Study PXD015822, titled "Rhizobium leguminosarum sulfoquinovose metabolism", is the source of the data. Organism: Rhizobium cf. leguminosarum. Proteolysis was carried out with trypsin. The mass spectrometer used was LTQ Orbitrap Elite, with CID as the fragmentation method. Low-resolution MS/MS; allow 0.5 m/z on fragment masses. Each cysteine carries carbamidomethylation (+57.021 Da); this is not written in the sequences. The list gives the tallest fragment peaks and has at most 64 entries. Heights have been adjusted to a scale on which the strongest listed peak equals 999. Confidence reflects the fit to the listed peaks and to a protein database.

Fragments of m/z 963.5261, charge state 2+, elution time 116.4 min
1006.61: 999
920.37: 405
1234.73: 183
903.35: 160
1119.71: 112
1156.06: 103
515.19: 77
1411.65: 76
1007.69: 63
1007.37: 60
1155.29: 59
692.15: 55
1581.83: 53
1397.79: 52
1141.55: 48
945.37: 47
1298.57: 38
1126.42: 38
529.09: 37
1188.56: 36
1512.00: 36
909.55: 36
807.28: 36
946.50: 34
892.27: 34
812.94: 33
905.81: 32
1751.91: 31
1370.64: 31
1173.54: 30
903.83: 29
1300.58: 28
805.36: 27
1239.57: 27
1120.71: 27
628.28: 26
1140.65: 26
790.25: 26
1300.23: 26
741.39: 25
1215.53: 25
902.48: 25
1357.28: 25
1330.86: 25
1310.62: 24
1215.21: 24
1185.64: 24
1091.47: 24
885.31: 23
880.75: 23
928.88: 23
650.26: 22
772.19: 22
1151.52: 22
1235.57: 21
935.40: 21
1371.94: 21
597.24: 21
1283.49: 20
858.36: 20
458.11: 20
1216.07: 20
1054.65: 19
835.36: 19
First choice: DWINYDLPPALIGIGLR
P(correct): 0.99
Other candidates: n/a
Modifications: none | Theoretical neutral mass: 1925.0411 Da | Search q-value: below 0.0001 | Observed mass: 1925.038 Da | Residues the ladder does not order: D1-W2, I3-N4, P9-A10, G13-I14, G15-L16
Ion assignments: [(1006.61, "y10"), (920.37, "b7"), (1234.73, "y12"), (903.35, "b7-NH3"), (1119.71, "y11"), (515.19, "y5"), (1411.65, "b12"), (692.15, "b5"), (1581.83, "b14"), (1397.79, "y13"), (1298.57, "b11"), (529.09, "b4"), (909.55, "y9"), (807.28, "b6"), (812.94, "y15++"), (1751.91, "b16"), (1120.71, "y11 isotope"), (628.28, "y6"), (790.25, "b6-NH3"), (741.39, "y7"), (902.48, "b7-H2O"), (1185.64, "b10"), (1235.57, "y12 isotope")]